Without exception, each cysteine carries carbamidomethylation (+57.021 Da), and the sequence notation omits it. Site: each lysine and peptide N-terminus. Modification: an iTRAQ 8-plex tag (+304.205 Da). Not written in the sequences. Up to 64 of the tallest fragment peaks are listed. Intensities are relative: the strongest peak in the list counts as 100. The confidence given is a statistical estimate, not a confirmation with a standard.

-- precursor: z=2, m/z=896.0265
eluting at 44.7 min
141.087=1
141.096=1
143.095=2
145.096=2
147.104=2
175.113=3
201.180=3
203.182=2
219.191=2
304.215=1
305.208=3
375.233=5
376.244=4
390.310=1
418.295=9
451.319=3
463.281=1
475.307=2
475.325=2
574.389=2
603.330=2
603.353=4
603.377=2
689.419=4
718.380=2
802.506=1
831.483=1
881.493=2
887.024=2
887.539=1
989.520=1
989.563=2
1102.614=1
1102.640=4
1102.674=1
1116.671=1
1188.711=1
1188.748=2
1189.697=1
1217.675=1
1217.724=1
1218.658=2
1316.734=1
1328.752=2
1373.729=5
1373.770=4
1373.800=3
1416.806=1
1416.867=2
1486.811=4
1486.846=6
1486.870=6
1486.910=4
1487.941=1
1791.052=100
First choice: LGVDLSAIDLDSIR
Certainty: near certain
Next best: none found
Chemical formula: C71[13C]7H135N20[15N]O26
Intensity explained: 18%
Backbone bonds with an ion: 8 of 13
Neutral mass: 1790.038 Da
Assignments: 375.233 [y3], 390.310 [a1], 418.295 [b1], 475.325 [b2], 574.389 [b3], 603.353 [y5], 689.419 [b4], 718.380 [y6], 802.506 [b5], 887.024 [precursor-H2O^2], 989.520 [y9], 1102.614 [y10], 1316.734 [y12], 1373.729 [y13], 1416.806 [b11]

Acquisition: Taxon: Arachis hypogaea. Recorded for this sample: run type: fraction series; material: shell; extract: high-pH reversed-phase peptide fraction; itraq channels: mixed treatment conditions. The digesting enzyme was trypsin. Spectrometer: TripleTOF 5600.